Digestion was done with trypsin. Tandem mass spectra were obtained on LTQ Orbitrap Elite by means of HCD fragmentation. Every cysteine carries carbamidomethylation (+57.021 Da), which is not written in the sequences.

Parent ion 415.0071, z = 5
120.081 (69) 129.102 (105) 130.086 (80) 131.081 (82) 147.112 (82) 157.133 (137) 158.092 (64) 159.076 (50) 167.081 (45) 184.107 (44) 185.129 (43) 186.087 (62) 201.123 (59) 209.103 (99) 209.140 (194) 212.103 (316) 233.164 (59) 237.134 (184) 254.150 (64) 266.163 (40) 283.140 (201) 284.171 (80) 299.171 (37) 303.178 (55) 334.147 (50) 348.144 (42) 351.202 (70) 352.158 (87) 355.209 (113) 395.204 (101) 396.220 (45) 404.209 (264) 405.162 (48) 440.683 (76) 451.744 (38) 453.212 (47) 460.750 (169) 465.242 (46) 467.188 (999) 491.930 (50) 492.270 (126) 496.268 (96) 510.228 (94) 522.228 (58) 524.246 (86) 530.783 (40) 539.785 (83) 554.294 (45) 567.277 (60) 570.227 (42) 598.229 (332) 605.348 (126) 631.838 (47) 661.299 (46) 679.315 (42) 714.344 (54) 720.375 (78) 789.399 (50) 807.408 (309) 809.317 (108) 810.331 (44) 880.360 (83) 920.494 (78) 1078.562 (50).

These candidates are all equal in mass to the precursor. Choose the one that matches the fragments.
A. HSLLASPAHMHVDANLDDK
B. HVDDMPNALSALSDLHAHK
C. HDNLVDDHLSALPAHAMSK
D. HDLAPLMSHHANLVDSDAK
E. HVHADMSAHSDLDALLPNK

B, sequence HVDDMPNALSALSDLHAHK.

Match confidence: 99%
Interpreted peaks: 467.188 is b(4); 598.229 is b(5); 212.103 is internal-PN; 807.408 is y(7); 404.209 is y(7)^2; 283.140 is internal-PNA; 209.140 is a(2); 237.134 is b(2); 460.750 is y(8)^2; 157.133 is internal-AL-CO; 492.270 is y(4); 605.348 is y(5); 355.209 is y(3); 809.317 is b(7); 129.102 is y(1)-H2O; 395.204 is y(7)-H2O^2; 209.103 is internal-HA; 496.268 is y(9)^2; 352.158 is b(3); 880.360 is b(8); 539.785 is y(10)^2; 147.112 is y(1); 131.081 is internal-SA-CO; 284.171 is y(2); 130.086 is y(1)-NH3; 720.375 is y(6); 920.494 is y(8); 440.683 is b(8)^2; 158.092 is internal-NA-CO; 186.087 is internal-NA; 201.123 is internal-LS; 303.178 is y(5)^2; 491.930 is y(14)^3; 334.147 is b(3)-H2O; 1078.562 is y(10); 789.399 is y(7)-H2O; 159.076 is internal-SA; 405.162 is b(7)^2; 631.838 is y(12)^2; 554.294 is internal-PNALSA; 396.220 is internal-PNAL; 184.107 is internal-PN-CO; 185.129 is internal-AL; 348.144 is b(6)^2; 266.163 is y(2)-H2O; 530.783 is y(10)-H2O^2; 451.744 is y(8)-H2O^2; 299.171 is internal-NAL